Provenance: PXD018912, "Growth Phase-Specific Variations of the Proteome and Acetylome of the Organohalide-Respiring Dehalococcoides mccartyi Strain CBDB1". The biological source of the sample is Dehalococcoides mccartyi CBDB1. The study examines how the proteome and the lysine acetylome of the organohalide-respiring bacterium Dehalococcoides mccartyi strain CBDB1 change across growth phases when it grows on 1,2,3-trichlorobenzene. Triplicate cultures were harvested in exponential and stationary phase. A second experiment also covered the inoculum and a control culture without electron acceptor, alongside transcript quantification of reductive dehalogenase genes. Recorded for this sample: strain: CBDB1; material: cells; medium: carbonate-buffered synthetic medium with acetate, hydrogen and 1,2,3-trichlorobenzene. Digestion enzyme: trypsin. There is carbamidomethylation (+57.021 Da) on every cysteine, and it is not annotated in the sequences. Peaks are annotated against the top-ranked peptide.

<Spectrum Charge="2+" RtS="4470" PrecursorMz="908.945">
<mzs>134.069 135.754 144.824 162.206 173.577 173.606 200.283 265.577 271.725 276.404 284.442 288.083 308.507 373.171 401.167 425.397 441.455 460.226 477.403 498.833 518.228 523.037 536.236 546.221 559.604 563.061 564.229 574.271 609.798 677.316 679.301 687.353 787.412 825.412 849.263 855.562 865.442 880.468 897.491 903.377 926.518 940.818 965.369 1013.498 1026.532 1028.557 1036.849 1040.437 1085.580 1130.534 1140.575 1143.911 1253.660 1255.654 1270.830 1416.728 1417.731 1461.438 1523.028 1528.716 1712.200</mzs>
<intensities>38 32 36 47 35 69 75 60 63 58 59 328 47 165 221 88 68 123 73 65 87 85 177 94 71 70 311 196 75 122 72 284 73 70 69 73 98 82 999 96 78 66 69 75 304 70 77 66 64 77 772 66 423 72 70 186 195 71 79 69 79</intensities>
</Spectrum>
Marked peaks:
460.23	y4+
574.27	y5+
687.35	y6+
897.49	y8+
1026.53	y9+
1140.58	y10+
1253.66	y11+
1416.73	y12+
288.08	b3+
401.17	b4+
564.23	b5+
677.32	b6+
1130.53	b10+
1528.72	b14+
880.47	y8-NH3+
546.22	b5-H2O+
903.38	b8-NH3+
373.17	a4+
536.24	a5+
1417.73	y12+ isotope
Potential peptides: {"N[+0.9840]GDIYINEPIINGNNR": "98%"}
PTMs: deamidation on N1
Chemical formula: C77H121N23O28
Calculated monoisotopic mass: 1815.8751 Da
Explained intensity: 65%
Backbone bonds with an ion: 10 of 15
Source protein: Uncharacterized protein (cbdbA1422, A0A916NVX9)
Protein positions: 50-65
Protein's organism: Dehalococcoides mccartyi
Observed mass: 1815.875 Da
Order not fixed by the main ion series: N1-D3, P9-I10, G13-N14, N15-R16